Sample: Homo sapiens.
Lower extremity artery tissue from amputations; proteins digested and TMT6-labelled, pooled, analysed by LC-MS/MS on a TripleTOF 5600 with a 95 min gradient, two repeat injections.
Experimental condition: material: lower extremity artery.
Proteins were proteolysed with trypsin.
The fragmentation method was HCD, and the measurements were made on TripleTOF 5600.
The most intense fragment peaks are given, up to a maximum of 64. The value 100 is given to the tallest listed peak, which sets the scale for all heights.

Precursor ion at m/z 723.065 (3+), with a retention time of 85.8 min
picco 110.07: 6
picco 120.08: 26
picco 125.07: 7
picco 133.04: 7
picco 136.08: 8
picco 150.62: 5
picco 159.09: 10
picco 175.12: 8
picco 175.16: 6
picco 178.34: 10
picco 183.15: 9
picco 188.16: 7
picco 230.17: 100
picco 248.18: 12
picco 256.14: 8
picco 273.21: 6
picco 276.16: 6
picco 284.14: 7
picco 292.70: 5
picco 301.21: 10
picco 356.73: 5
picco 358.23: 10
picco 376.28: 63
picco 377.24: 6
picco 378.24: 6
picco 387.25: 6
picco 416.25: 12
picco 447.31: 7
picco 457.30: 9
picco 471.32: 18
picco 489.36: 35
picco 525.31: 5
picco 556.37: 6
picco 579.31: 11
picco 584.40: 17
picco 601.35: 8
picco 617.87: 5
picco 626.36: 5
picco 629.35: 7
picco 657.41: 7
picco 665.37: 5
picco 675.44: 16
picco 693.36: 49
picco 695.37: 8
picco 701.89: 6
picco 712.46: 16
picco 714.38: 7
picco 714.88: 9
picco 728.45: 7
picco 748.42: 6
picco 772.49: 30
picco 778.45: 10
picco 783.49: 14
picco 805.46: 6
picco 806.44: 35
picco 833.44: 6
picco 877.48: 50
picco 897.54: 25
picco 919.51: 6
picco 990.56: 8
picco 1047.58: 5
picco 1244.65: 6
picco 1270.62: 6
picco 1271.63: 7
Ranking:
* [+229.1629]-WYNLAIGSTC[+57.0215]PWLK[+229.1629] [99%]
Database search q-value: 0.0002
Source protein: Protein AMBP (AMBP, P02760)
Species: Homo sapiens
Precursor neutral mass: 2166.173 Da
Matched peaks: immonium C(cam) 133.04, immonium Y 136.08, immonium W 159.09, intact tag 230.17, int PW-CO 256.14, int PW 284.14, y1 376.28, b1 416.25, y2 489.36, b2 579.31, a3 665.37, y3 675.44, b3 693.36, y4 772.49, a4 778.45, b4 806.44, b5 877.48, b6 990.56, b7 1047.58